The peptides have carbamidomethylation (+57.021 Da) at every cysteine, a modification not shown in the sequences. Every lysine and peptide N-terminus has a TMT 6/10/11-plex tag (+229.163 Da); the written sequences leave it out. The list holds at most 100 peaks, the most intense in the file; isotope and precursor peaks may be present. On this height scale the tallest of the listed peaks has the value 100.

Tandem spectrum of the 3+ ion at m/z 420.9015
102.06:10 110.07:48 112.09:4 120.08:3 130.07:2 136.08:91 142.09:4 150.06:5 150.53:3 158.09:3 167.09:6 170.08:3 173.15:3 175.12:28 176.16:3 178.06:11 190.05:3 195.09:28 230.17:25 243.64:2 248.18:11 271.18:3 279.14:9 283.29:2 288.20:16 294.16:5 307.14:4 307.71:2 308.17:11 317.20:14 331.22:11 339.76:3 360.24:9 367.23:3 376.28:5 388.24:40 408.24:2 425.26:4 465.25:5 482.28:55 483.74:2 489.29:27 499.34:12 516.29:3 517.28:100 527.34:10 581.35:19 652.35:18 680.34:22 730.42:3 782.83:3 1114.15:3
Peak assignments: [(517.28, "b3"), (136.08, "Y immonium"), (482.28, "y4"), (110.07, "H immonium"), (388.24, "b2"), (195.09, "internal GH"), (175.12, "y1"), (489.29, "a3"), (230.17, "tag ion"), (680.34, "b4"), (581.35, "y5"), (652.35, "a4"), (288.20, "y2"), (317.20, "b1"), (308.17, "internal GHL"), (102.06, "E immonium"), (360.24, "a2"), (167.09, "internal GH-CO"), (465.25, "y4-NH3"), (294.16, "internal VGH"), (425.26, "y3"), (112.09, "R-NH3 immonium"), (158.09, "y1-NH3"), (271.18, "y2-NH3"), (408.24, "y3-NH3")]
Peptide: SAEYVGHLR
Assignment confidence: 99%
From protein: Protein deacetylase HDAC6 (HDAC6, Q9UBN7) | Protein's organism: Homo sapiens | Precursor neutral mass: 1259.683 Da | Specificity: one end was not made by the enzyme | Residues whose order the peaks leave open: none

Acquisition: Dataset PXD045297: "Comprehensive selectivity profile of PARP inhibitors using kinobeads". The sample comes from Homo sapiens. Experimental condition: material: lysate mix of HEK293, K-562, HepG2 cells and placenta; method: kinobeads pull-down, TMT labelled. enzyme=trypsin.